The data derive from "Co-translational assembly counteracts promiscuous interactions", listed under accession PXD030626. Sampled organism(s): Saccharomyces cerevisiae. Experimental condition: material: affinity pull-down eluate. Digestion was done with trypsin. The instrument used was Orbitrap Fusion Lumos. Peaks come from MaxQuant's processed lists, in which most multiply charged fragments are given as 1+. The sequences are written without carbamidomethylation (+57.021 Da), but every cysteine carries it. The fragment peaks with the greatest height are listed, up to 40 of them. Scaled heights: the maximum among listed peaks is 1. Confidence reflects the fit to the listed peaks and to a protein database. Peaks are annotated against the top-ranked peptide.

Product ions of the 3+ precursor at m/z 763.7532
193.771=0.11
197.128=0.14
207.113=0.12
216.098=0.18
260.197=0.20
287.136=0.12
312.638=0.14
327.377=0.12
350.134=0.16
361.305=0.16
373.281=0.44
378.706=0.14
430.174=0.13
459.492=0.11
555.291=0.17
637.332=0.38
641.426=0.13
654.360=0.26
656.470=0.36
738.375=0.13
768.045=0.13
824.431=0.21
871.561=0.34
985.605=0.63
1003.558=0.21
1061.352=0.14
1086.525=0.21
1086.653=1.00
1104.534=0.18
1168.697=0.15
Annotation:
y10 1086.65
y9 985.61
y3 373.28
b6-NH3 637.33
y6 656.47
y8 871.56
b6 654.36
b10-H2O 1086.53
b8-H2O 824.43
y2 260.20
b10 1104.53
int. TN 216.10
b5 555.29
int. SFD 350.13
y11-NH3 1168.70
b7-NH3 738.38
Best hit: QLAQNVTSFDVTNSQLAVLLK
Confidence in the match: 90%
Modified residues: none
Calculated monoisotopic mass: 2288.2376 Da
Mass error: +0.1 ppm
Bond coverage: 9 of 20
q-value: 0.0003
Taxon: Saccharomyces cerevisiae
Order not fixed by the main ion series: Q1-N5, T7-D10, S14-Q15, L16-V18, L20-K21